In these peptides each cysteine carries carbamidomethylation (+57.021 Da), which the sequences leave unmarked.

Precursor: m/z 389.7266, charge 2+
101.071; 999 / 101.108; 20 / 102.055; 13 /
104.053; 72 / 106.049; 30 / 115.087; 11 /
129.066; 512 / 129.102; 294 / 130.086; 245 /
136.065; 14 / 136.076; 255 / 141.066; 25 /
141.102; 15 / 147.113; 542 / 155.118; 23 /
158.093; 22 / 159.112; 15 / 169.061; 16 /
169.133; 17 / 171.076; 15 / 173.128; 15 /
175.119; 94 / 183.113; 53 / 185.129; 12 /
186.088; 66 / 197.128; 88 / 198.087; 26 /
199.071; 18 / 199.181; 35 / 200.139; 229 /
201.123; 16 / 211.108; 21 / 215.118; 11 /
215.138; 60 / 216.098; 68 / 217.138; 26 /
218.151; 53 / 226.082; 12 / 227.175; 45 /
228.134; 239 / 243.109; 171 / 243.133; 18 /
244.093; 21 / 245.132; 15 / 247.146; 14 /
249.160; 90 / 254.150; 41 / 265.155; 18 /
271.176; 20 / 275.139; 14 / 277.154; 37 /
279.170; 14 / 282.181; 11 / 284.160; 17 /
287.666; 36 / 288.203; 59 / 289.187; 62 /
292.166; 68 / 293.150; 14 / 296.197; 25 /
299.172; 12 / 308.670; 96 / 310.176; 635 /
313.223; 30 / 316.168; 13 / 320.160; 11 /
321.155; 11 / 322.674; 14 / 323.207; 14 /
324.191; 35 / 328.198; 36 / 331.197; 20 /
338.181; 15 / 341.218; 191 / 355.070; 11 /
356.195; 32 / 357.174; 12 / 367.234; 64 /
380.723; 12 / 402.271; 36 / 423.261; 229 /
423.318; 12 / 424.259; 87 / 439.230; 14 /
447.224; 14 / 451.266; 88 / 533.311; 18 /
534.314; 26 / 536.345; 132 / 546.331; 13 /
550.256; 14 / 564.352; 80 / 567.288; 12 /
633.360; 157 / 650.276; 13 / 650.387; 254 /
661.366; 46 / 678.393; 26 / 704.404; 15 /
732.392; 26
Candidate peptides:
1. GANLLYK	99%
Modifications: none | Calculated monoisotopic mass: 777.4385 Da | Intensity explained: 74% | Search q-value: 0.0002 | Order not fixed by the main ion series: G1-A2
Ions assigned:
ion	m/z
a2+	101.07
Imm-K	101.11
b2+	129.07
y1-H2O+	129.10
y1-NH3+	130.09
Imm-Y	136.08
y1+	147.11
AN-CO internal	158.09
AN internal	186.09
LL-CO internal	199.18
NL-CO internal	200.14
b3-NH3+	226.08
LL internal	227.18
NL internal	228.13
b3+	243.11
LY-CO internal	249.16
LY internal	277.15
y2-H2O+	292.17
y2-NH3+	293.15
ANL internal	299.17
y2+	310.18
a4+	328.20
b4-H2O+	338.18
NLL internal	341.22
b4+	356.20
precursor-H2O++	380.72
y3+	423.26
b5-H2O+	451.27
y4+	536.35
y5-NH3+	633.36
y5+	650.39
y6-NH3+	704.40

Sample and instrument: Digestion enzyme: trypsin. Spectra were acquired by HCD fragmentation; the instrument was Q Exactive HF.